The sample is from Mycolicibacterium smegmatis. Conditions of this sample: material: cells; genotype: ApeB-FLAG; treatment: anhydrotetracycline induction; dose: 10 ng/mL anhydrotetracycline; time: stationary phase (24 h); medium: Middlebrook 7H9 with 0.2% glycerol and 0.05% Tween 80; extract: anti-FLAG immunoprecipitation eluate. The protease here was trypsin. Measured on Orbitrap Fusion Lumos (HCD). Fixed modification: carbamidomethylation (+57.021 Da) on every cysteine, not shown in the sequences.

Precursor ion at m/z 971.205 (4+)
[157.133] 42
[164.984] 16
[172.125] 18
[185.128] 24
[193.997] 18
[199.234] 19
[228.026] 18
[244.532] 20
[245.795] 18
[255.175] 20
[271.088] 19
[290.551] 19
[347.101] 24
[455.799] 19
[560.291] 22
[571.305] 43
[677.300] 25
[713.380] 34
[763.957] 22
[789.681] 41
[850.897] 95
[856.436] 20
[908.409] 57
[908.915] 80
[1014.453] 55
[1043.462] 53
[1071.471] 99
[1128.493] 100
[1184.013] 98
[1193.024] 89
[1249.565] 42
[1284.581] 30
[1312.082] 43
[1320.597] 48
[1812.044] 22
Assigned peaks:
560.291 → y5
850.897 → y14 2+
908.409 → y15 2+ +D
1014.453 → y17 2+ +PD
1071.471 → y19 2+ +GG
1128.493 → y20 2+ +N
1284.581 → y23 2+ +ALQ
185.128 → b2 +AL
571.305 → b6
713.380 → b8 +AA
1184.013 → y21-NH3 2+
157.133 → a2
347.101 → internal GEC
908.915 → y15 2+ isotope
Suggested sequence: ALESGLAAGECAIAALQNGGPDDFTNYAQRMEAAWGR
Estimated confidence: very likely
Modified residues: only the fixed ones
Calculated mass: 3880.7897 Da
Observed mass: 3880.791 Da
Residues whose order the peaks leave open: A1-L2, E3-L6, G9-A14, A15-Q17, P21-D22, F24-E32, A33-R37